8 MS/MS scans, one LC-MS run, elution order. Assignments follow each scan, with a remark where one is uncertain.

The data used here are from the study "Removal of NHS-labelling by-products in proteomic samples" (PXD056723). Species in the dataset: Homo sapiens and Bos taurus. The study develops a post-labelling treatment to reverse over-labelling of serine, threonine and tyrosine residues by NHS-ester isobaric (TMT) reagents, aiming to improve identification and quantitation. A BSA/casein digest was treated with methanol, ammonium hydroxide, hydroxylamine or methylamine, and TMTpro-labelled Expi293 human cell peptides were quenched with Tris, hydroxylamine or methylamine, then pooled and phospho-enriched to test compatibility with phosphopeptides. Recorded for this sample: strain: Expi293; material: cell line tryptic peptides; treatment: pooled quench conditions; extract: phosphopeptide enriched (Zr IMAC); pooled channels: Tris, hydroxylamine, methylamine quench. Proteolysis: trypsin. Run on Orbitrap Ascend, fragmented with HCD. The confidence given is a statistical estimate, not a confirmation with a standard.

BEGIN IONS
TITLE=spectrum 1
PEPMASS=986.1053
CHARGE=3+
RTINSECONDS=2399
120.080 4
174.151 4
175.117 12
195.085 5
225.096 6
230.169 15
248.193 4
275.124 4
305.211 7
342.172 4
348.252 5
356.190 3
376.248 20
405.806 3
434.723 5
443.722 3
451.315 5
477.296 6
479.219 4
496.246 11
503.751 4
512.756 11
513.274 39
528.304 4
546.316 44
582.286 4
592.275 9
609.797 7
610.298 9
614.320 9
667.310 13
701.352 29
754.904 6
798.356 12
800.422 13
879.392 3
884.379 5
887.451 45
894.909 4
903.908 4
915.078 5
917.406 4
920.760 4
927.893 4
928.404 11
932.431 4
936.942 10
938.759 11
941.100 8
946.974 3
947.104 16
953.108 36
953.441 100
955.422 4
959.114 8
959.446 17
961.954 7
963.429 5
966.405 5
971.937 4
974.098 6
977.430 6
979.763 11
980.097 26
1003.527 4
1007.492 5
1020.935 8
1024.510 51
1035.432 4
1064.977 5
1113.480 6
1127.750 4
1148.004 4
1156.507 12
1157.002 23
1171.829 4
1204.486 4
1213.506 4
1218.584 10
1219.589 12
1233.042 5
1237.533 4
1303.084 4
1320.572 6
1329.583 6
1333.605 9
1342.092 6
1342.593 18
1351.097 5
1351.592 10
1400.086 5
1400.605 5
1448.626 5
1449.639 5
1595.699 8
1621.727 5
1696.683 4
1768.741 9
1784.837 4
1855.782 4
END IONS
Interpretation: [+304.2071]-ATS[+79.9663]PSSSVSGDFDDGHHSVSTPGPSR isolated at M+1 [0.95]
Peaks accounted for:
* 120.080 = immonium F
* 175.117 = y1
* 195.085 = internal-GH
* 225.096 = internal-HS
* 275.124 = internal-HH
* 305.211 = intact tag
* 342.172 = y3-NH3
* 348.252 = a1
* 376.248 = b1
* 477.296 = b2
* 496.246 = y5-NH3
* 503.751 = y10-H2O^2
* 512.756 = y10^2
* 513.274 = y5
* 546.316 = b3-H3PO4
* 609.797 = y12^2
* 610.298 = y12^2+i
* 614.320 = y6
* 667.310 = y13^2
* 701.352 = y7
* 798.356 = y15^2
* 800.422 = y8
* 884.379 = y17^2
* 887.451 = y9
* 917.406 = b16-H3PO4^2
* 927.893 = y18^2
* 953.108 = precursor-H3PO4^3
* 953.441 = precursor-H3PO4^3+i
* 977.430 = y19^2
* 979.763 = precursor-H2O^3
* 980.097 = precursor-NH3^3
* 1003.527 = b8-H3PO4
* 1024.510 = y10
* 1156.507 = y23^2
* 1157.002 = y23^2+i
* 1218.584 = y12
* 1219.589 = y12+i
* 1333.605 = y13
* 1342.092 = b25-H3PO4^2
* 1342.593 = b25-H3PO4^2+i
* 1448.626 = y14
* 1449.639 = y14+i
* 1595.699 = y15

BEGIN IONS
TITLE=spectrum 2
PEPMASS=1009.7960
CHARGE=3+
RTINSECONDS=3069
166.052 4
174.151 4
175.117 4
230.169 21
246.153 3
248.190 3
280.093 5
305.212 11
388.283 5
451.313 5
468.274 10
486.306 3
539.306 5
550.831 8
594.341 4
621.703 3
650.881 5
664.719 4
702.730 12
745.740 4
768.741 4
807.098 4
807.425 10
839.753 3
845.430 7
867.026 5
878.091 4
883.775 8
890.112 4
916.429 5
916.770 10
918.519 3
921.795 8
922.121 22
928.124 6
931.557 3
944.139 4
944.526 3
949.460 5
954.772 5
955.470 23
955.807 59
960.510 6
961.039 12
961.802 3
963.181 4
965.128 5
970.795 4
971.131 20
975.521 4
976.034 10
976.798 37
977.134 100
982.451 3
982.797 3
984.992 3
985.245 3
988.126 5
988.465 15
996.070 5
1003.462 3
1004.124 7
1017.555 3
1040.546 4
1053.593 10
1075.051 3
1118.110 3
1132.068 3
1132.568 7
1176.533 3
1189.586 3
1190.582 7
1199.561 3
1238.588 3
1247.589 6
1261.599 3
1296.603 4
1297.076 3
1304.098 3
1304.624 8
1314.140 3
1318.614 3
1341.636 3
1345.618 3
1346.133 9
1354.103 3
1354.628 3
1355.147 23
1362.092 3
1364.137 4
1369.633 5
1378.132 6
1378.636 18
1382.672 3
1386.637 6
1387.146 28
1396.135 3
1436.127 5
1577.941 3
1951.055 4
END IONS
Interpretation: [+304.2071]-YAK[+304.2071]ESLK[+304.2071]EEDES[+79.9663]DDDNM[+15.9949] isolated at M+1 [0.85]
Peaks accounted for:
* 166.052 = y1
* 280.093 = y2
* 305.212 = intact tag
* 468.274 = b1
* 486.306 = b3^2
* 539.306 = b2
* 550.831 = b4^2
* 594.341 = b5^2
* 650.881 = b6^2
* 867.026 = b7^2
* 931.557 = b8^2
* 976.798 = precursor-H3PO4^3
* 977.134 = precursor-H3PO4^3+i
* 988.126 = precursor-CH4SO^3
* 988.465 = precursor-CH4SO^3+i
* 996.070 = b9^2
* 1003.462 = precursor-H2O^3
* 1053.593 = b10^2
* 1118.110 = b11^2

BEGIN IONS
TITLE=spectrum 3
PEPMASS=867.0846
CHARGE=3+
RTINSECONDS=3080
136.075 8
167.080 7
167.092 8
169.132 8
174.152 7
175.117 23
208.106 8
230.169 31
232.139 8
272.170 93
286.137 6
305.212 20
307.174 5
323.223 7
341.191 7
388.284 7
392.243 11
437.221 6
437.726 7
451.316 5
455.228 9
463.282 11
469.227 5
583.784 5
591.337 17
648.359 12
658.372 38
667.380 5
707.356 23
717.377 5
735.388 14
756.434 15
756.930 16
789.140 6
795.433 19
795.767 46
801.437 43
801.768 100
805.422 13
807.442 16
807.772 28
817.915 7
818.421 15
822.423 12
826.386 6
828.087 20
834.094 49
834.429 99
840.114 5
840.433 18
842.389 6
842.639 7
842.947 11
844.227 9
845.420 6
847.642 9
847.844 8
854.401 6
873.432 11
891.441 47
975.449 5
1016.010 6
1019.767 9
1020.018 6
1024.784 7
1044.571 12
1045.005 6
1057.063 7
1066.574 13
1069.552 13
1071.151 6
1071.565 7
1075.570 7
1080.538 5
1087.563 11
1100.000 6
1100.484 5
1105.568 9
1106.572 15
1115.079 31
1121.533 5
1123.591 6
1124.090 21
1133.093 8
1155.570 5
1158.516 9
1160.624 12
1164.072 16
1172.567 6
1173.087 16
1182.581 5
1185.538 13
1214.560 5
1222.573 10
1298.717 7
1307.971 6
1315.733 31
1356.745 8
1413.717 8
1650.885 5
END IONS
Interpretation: [+304.2071]-SAQGSSS[+79.9663]PVPSMVQK[+304.2071]S[+79.9663]PR isolated at M+1 [0.95]
Peaks accounted for:
* 175.117 = y1
* 272.170 = y2
* 305.212 = intact tag
* 341.191 = y3-H3PO4
* 392.243 = b1
* 463.282 = b2
* 591.337 = b3
* 648.359 = b4
* 658.372 = y9-H3PO4^2
* 707.356 = y9^2
* 717.377 = b5-H2O
* 735.388 = b5
* 756.434 = y11-H3PO4^2
* 756.930 = y11-H3PO4^2+i
* 805.422 = y11^2
* 822.423 = b6
* 834.094 = precursor-H3PO4^3
* 834.429 = precursor-H3PO4^3+i
* 891.441 = b7-H3PO4
* 1080.538 = b15^2
* 1087.563 = b9-H3PO4
* 1185.538 = b9
* 1315.733 = y9-H3PO4
* 1413.717 = y9

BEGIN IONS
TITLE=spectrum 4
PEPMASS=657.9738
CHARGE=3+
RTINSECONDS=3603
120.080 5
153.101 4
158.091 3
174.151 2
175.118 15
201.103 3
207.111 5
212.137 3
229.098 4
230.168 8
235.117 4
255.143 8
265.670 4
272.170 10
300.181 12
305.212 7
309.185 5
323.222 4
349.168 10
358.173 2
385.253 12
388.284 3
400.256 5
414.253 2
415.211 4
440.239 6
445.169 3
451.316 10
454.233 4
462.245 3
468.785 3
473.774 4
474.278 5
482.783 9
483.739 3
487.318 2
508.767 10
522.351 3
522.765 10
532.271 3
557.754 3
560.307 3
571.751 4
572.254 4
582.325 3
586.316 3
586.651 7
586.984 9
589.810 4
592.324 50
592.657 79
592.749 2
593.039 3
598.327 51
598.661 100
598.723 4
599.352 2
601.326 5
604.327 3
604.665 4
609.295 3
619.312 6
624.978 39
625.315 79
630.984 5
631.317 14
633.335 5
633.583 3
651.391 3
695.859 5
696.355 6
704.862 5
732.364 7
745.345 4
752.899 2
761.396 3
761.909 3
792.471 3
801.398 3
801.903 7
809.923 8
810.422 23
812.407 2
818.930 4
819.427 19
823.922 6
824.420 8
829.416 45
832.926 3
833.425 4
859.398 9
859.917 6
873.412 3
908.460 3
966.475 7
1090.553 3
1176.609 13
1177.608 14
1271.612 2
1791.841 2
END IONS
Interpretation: [+304.2071]-S[+79.9663]RS[+79.9663]PLHPMSEIPR isolated at M+1 [0.99]
Peaks accounted for:
* 158.091 = y1-NH3
* 175.118 = y1
* 255.143 = y2-NH3
* 265.670 = b2-H3PO4^2
* 272.170 = y2
* 305.212 = intact tag
* 349.168 = b3-H3PO4^2
* 358.173 = y6-NH3^2
* 385.253 = y3
* 415.211 = y7^2
* 445.169 = internal-PMSE
* 454.233 = b5-H3PO4^2
* 483.739 = y8^2
* 522.765 = b6-H3PO4^2
* 571.751 = b6^2
* 572.254 = b6^2+i
* 601.326 = y5
* 624.978 = precursor-H3PO4^3
* 625.315 = precursor-H3PO4^3+i
* 732.364 = y6
* 829.416 = y7
* 966.475 = y8
* 1176.609 = y10
* 1177.608 = y10+i

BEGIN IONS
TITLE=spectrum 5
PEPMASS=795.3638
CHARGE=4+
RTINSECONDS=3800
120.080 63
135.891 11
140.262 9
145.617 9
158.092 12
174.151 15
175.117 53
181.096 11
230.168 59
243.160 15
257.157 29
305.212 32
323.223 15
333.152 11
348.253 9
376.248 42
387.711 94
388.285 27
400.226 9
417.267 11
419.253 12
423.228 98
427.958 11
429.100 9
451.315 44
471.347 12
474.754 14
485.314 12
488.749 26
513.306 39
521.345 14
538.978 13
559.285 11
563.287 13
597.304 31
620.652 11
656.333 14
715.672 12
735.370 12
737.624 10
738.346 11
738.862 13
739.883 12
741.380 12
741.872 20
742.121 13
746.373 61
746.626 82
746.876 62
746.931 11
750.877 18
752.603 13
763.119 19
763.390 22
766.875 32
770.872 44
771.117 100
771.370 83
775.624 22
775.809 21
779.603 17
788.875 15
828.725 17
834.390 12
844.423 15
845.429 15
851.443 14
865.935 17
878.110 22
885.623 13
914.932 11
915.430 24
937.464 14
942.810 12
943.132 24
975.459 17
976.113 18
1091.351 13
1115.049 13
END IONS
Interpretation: [+304.2071]-AHFNAMFQPSS[+79.9663]PTRRPGFS[+79.9663]PTSHR isolated at M+1 [0.40]; or [+304.2071]-AHFNAMFQPS[+79.9663]S[+79.9663]PTRRPGFSPTSHR isolated at M+1 [0.15]; or [+304.2071]-AHFNAMFQPS[+79.9663]SPTRRPGFS[+79.9663]PTSHR isolated at M+1 [0.10]; or [+304.2071]-AHFNAMFQPSS[+79.9663]PT[+79.9663]RRPGFSPTSHR isolated at M+1 [0.05]
Too few site-determining ions to place the modification firmly.
Peaks accounted for under the best match:
* 120.080 = immonium F
* 158.092 = y1-NH3
* 175.117 = y1
* 257.157 = b2^2
* 305.212 = intact tag
* 333.152 = internal-FNA
* 348.253 = a1
* 376.248 = b1
* 387.711 = b4^2
* 423.228 = b5^2
* 485.314 = a2
* 488.749 = b6^2
* 513.306 = b2
* 597.304 = y5
* 914.932 = y16-H3PO4^2
* 915.430 = y16-H3PO4^2+i

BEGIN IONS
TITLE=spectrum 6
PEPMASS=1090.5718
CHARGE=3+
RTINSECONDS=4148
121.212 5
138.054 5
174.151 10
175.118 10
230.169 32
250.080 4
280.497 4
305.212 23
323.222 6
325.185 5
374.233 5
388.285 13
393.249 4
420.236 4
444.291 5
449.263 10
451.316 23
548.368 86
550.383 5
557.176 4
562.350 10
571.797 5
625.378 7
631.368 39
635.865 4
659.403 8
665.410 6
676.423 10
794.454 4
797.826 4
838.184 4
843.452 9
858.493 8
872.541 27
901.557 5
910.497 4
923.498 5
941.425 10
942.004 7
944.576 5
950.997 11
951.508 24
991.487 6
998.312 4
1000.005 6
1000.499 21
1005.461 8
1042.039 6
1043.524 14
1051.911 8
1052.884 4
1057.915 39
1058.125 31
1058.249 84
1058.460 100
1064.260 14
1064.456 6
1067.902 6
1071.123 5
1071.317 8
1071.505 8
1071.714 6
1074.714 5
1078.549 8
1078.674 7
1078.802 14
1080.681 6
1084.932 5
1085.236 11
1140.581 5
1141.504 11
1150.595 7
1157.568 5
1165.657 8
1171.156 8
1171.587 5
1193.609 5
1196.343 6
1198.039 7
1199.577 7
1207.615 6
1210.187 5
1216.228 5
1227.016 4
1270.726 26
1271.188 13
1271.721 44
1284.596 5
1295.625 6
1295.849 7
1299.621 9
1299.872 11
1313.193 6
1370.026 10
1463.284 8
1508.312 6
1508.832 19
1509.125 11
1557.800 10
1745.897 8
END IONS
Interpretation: [+304.2071]-GSIS[+79.9663]PDAEPN[+0.9840]DK[+304.2071]VPETAPVQPK[+304.2071] [0.85]
Peaks accounted for:
* 305.212 = intact tag
* 325.185 = internal-PVQ
* 449.263 = b2
* 451.316 = y1
* 548.368 = y2
* 562.350 = b3
* 631.368 = b4-H3PO4
* 635.865 = y9^2
* 659.403 = y3-NH3
* 676.423 = y3
* 843.452 = b6-H3PO4
* 872.541 = y5
* 901.557 = y11^2
* 941.425 = b6
* 951.508 = b13-H3PO4^2
* 991.487 = b13-H2O^2
* 1000.499 = b13^2
* 1043.524 = b8-H3PO4
* 1057.915 = precursor-H3PO4^3
* 1058.249 = precursor-H3PO4^3+i
* 1140.581 = b9-H3PO4
* 1141.504 = b8
* 1150.595 = b17-H3PO4^2
* 1199.577 = b17^2
* 1270.726 = y9
* 1271.188 = y18^2

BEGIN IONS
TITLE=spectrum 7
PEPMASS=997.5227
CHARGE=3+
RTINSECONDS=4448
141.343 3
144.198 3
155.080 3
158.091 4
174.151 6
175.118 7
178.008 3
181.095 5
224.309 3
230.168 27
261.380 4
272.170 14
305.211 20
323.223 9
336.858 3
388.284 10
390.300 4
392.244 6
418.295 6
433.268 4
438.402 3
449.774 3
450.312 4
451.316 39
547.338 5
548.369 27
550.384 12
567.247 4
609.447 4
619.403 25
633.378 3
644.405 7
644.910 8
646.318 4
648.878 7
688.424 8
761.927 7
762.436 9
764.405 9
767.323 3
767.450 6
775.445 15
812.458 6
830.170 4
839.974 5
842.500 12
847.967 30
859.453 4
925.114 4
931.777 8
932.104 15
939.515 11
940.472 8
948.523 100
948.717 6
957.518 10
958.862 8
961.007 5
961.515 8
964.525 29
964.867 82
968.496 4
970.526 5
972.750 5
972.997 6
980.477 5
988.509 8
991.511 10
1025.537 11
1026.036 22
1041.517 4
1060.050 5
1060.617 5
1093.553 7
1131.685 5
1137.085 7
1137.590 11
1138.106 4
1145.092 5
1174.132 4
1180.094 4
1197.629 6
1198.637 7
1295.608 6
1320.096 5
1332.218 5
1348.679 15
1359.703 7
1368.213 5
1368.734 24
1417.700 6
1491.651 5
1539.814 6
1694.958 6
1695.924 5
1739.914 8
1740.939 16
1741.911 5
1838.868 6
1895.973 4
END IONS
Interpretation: [+304.2071]-LELDGEK[+304.2071]ETAPEEPGS[+79.9663]PAK[+304.2071] isolated at M+1 [0.98]
Peaks accounted for:
* 305.211 = intact tag
* 390.300 = a1
* 418.295 = b1
* 451.316 = y1
* 547.338 = b2
* 619.403 = y3
* 688.424 = y4-H3PO4
* 761.927 = b8^2
* 775.445 = b4
* 812.458 = b9^2
* 842.500 = y6-H3PO4
* 847.967 = b10^2
* 940.472 = y6
* 961.007 = b12^2
* 961.515 = b6
* 964.525 = precursor-H3PO4^3
* 964.867 = precursor-H3PO4^3+i
* 991.511 = precursor-NH3^3
* 1025.537 = b13^2
* 1026.036 = b13^2+i
* 1137.085 = b16-H3PO4^2
* 1137.590 = b16-H3PO4^2+i
* 1197.629 = y9-H3PO4
* 1198.637 = y9-H3PO4+i
* 1295.608 = y9

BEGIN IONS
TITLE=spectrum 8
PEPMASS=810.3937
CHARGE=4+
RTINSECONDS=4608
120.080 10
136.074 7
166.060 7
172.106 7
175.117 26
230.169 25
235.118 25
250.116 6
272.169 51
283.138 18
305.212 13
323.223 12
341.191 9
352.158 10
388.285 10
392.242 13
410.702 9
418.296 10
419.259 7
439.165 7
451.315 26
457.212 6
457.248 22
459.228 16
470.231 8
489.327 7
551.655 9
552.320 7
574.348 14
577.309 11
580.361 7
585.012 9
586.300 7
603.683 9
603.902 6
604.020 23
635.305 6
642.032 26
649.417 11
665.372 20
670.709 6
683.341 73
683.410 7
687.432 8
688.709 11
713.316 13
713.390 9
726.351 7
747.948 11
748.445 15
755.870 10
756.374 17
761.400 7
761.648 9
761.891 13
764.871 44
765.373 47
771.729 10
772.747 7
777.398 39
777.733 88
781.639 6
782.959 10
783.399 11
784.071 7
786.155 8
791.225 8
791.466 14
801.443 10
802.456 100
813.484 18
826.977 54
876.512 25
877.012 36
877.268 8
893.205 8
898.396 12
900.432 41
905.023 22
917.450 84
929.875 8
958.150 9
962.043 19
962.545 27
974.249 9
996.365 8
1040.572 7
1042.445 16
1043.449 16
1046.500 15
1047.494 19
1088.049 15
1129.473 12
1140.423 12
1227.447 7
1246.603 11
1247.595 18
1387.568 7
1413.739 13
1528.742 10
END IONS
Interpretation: [+304.2071]-K[+304.2071]LREVMESAVGNSSGSGQNEES[+79.9663]PR isolated at M+2 [0.98]
Peaks accounted for:
* 175.117 = y1
* 272.169 = y2
* 305.212 = intact tag
* 341.191 = y3-H3PO4
* 439.165 = y3
* 470.231 = y4-H3PO4
* 551.655 = b9^3
* 603.683 = b11^3
* 604.020 = b11^3+i
* 670.709 = b13^3
* 713.316 = y6-H3PO4
* 747.948 = b7^2
* 748.445 = b7^2+i
* 791.466 = b8^2
* 826.977 = b9^2
* 876.512 = b10^2
* 877.012 = b10^2+i
* 898.396 = y8-H3PO4
* 905.023 = b11^2
* 962.043 = b12^2
* 962.545 = b12^2+i
* 996.365 = y8
* 1040.572 = b14-NH3^2
* 1042.445 = y10-H3PO4
* 1043.449 = y10-H3PO4+i
* 1129.473 = y11-H3PO4
* 1140.423 = y10
* 1227.447 = y11
* 1387.568 = y14-H3PO4